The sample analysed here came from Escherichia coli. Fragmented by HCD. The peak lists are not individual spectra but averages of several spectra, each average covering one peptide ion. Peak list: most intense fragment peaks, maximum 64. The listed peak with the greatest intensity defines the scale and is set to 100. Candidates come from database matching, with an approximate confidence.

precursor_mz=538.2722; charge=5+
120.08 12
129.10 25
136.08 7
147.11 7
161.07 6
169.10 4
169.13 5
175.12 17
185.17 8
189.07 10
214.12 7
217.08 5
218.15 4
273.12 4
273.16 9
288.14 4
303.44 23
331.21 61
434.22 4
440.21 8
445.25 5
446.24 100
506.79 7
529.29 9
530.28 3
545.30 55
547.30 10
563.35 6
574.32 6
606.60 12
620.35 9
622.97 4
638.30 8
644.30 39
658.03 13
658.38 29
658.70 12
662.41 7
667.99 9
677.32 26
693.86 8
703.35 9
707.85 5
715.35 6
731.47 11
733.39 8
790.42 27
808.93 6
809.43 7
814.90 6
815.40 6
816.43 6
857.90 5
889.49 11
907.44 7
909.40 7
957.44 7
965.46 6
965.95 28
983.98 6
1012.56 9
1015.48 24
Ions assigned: immonium Y at 136.08, y1 at 175.12, VN internal at 214.12, b2 at 217.08, y5++ at 273.16, y3 at 331.21, y4 at 446.24, y5 at 545.30, b16+++ at 606.60, b17+++ at 644.30, b18+++ at 677.32, b16++ at 909.40, b17-NH3++ at 957.44, b17++ at 965.95, b18++ at 1015.48
Sequences that fit:
  TN(deam)GQDVNM(ox)RGYDHRGVLVLVDGVR, probability 85%
  TNGQDVN(deam)M(ox)RGYDHRGVLVLVDGVR, probability 5%
PTMs: deamidation on N2 and oxidation on M8 | Chemical formula: C112H183N37O38S | Explained intensity: 49% | Residues the ladder does not order: T1-N2, G3-V16, G22-V23